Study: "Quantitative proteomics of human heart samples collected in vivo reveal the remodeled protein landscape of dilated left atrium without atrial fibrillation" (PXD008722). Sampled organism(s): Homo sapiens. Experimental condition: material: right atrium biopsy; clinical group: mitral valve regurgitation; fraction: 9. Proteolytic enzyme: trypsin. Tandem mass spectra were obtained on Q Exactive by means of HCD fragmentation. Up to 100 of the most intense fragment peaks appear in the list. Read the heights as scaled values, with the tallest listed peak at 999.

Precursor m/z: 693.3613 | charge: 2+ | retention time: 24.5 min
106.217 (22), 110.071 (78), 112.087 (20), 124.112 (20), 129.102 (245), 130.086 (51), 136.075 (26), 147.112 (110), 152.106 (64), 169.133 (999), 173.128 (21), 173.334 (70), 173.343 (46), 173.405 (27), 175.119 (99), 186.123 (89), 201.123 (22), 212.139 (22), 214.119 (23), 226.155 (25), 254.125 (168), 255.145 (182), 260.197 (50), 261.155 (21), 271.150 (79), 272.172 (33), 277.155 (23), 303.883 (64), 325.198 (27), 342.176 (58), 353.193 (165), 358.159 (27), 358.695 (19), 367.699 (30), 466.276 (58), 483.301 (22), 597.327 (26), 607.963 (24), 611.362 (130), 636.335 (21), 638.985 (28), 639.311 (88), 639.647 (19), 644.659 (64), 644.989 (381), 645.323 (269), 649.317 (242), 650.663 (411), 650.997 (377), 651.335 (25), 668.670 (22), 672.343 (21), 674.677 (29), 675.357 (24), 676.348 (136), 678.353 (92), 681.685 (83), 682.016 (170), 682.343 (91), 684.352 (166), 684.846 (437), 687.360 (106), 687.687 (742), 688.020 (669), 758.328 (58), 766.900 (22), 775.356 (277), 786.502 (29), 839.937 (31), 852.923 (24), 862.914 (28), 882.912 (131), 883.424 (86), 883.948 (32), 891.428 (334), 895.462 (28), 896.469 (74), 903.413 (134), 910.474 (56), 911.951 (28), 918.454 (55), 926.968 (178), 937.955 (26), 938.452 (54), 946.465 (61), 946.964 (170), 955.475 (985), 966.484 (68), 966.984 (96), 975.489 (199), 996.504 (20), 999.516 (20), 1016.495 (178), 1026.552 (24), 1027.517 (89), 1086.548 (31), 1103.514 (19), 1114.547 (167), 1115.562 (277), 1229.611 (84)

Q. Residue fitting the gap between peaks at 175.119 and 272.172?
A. The observed gap, 97.053, agrees with the residue mass of proline (P), 97.053.

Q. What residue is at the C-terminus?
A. Arginine, written R.

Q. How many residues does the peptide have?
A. The peptide has 12 residues.

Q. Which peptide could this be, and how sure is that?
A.
* NRVIQPMGMSPR (very strong, 99%)

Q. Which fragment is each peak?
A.
175.119  y1
272.172  y2
775.356  y7
903.413  y8
1016.495  y9
1115.562  y10
636.335  y11++
271.150  b2
483.301  b4
611.362  b5
896.469  b8
1027.517  b9
1114.547  b10
255.145  y2-NH3
342.176  y3-NH3
758.328  y7-NH3
254.125  b2-NH3
353.193  b3-NH3
466.276  b4-NH3
999.516  a9
1086.548  a10
684.352  p-H2O++
684.846  p-NH3++
112.087  Imm-R-NH3

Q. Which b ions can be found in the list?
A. b2, b4, b5, b8, b9 and b10.

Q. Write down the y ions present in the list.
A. y1, y2, y7, y8, y9, y10 and y11.

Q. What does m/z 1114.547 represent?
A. The identity of the m/z 1114.547 peak is b10: the first 10 residues (NRVIQPMGMS), charge 1+.